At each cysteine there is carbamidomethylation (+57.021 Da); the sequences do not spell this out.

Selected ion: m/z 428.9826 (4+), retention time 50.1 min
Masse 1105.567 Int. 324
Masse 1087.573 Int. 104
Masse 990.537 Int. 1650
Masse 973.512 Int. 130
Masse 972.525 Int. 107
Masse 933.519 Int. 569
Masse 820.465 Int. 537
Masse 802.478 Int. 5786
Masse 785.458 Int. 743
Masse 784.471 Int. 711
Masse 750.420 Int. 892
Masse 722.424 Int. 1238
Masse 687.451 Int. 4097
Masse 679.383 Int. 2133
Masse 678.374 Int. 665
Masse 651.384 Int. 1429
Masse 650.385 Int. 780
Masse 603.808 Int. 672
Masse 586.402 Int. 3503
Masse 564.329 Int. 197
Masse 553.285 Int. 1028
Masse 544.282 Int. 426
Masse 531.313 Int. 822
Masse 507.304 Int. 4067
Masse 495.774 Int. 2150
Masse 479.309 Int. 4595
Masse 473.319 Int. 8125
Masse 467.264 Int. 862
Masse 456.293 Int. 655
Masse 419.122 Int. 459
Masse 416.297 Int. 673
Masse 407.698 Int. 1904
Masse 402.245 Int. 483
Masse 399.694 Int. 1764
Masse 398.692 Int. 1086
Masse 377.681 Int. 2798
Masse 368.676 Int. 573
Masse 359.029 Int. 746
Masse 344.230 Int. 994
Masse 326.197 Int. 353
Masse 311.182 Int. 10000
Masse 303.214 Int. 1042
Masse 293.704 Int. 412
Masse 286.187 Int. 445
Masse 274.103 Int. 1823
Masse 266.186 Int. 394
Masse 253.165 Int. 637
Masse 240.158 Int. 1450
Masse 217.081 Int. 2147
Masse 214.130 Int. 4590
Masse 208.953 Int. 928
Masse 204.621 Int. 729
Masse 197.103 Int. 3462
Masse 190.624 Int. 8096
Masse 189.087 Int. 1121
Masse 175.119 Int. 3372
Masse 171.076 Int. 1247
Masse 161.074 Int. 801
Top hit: GRPPVTDGMDTLGLKR
Chance of being right: 99%
Competing matches: none
Mods: none
Intensity explained: 69%
Bonds covered: 14 of 15
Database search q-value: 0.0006
From protein: Beta-2-glycoprotein 1 (LOC106585643, A0A1S3PIP9)
Position in protein: 26-41
Termini: one end was not made by the enzyme
Order taken from the database: G1-R2
Peak labels:
175.119,y1
189.087,internal-TD-CO
197.103,b2-NH3
204.621,b4^2
214.130,b2
217.081,internal-TD
274.103,internal-TDG
286.187,y2-NH3
293.704,y5^2
303.214,y2
311.182,b3
344.230,y6^2
416.297,y3
419.122,internal-DGMD
456.293,y4-NH3
467.264,y8^2
473.319,y4
479.309,a5
495.774,y9^2
507.304,b5
544.282,y10-H2O^2
553.285,y10^2
586.402,y5
603.808,y11^2
687.451,y6
784.471,y7-H2O
785.458,y7-NH3
802.478,y7
933.519,y8
972.525,y9-H2O
973.512,y9-NH3
990.537,y9
1105.567,y10

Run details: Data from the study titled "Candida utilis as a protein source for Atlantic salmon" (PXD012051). The sample derives from Salmo salar. Atlantic salmon were fed a fishmeal control diet or diets with soybean meal and/or Candida utilis yeast to study distal intestine responses and plasma proteome changes. Plasma from four fish per diet (fishmeal, soybean meal, soybean meal plus 200 g/kg C. utilis, fishmeal plus 200 g/kg C. utilis) was sampled after 30 days of feeding and analysed by label-free proteomics. Conditions of this sample: material: blood plasma. Enzyme used for proteolysis: trypsin. Instrument used: Q Exactive.